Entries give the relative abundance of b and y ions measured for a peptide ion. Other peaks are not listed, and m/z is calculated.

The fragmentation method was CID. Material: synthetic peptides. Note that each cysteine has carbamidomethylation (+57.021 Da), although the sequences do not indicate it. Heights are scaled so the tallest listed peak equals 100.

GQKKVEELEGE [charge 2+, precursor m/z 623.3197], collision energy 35
[186.087, 4] = b2; [205.082, 6] = y2; [271.176, 2] = b5^2
[314.182, 5] = b3; [334.124, 8] = y3; [335.698, 3] = b6^2
[400.219, 9] = b7^2; [442.277, 14] = b4; [447.209, 22] = y4
[456.761, 22] = b8^2; [466.732, 8] = y8^2; [521.282, 69] = b9^2
[530.780, 46] = y9^2; [541.346, 54] = b5; [549.793, 100] = b10^2
[576.251, 29] = y5; [594.809, 63] = y10^2; [670.388, 40] = b6
[705.294, 18] = y6; [799.431, 41] = b7; [804.362, 32] = y7
[912.515, 48] = b8; [932.457, 29] = y8; [1041.557, 18] = b9
[1060.552, 22] = y9; [1098.579, 16] = b10

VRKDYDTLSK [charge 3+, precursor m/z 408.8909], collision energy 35
[128.592, 31] = b2^2; [147.113, 26] = y1; [192.640, 2] = b3^2
[224.642, 2] = y4^2; [234.145, 33] = y2; [250.153, 62] = b4^2
[256.177, 12] = b2; [331.685, 36] = b5^2; [347.229, 33] = y3
[363.687, 10] = y6^2; [384.272, 21] = b3; [389.198, 100] = b6^2
[439.722, 21] = b7^2; [448.277, 98] = y4; [485.248, 10] = y8^2
[496.264, 33] = b8^2; [499.299, 43] = b4; [539.780, 38] = b9^2
[563.304, 67] = y5; [662.362, 10] = b5; [726.367, 19] = y6
[777.389, 12] = b6; [841.394, 2] = y7; [878.437, 2] = b7

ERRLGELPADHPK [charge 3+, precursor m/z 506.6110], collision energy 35
[244.166, 32] = y2; [284.148, 2] = y5^2; [306.682, 2] = b5^2
[332.674, 4] = y6^2; [371.204, 14] = b6^2; [381.224, 16] = y3
[427.746, 7] = b7^2; [442.252, 3] = b3; [453.738, 2] = y8^2
[476.272, 3] = b8^2; [482.248, 2] = y9^2; [496.251, 1] = y4
[511.791, 2] = b9^2; [538.790, 1] = y10^2; [555.336, 1] = b4
[567.289, 1] = y5; [569.304, 100] = b10^2; [612.358, 2] = b5
[616.841, 2] = y11^2; [637.834, 87] = b11^2; [664.341, 9] = y6
[686.360, 5] = b12^2; [694.891, 2] = y12^2; [741.400, 1] = b6
[777.425, 3] = y7; [1137.601, 1] = b10